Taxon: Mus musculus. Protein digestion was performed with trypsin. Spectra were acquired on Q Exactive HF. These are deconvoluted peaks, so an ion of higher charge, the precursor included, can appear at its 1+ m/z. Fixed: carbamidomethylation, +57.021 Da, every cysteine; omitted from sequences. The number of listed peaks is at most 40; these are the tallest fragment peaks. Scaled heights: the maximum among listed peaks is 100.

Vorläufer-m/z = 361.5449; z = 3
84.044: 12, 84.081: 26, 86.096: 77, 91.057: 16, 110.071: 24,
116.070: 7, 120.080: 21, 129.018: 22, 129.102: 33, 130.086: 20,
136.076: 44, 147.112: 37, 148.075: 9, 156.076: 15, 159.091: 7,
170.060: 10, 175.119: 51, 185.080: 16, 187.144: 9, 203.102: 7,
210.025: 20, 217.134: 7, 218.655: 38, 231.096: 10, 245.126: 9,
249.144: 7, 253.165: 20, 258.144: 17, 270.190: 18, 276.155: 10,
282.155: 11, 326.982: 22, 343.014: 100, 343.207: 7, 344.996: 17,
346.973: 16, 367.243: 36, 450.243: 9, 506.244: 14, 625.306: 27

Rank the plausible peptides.
1. IRPPLTEEK - 99%

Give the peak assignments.
84.044  E-H2O immonium
84.081  K-NH3 immonium
86.096  L/I immonium
129.102  y1-H2O
130.086  y1-NH3
147.112  y1
175.119  b3-H2O++
203.102  y3++
253.165  b2-NH3
258.144  y2-H2O
270.190  b2
276.155  y2
367.243  b3
506.244  y4

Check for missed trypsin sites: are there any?
None.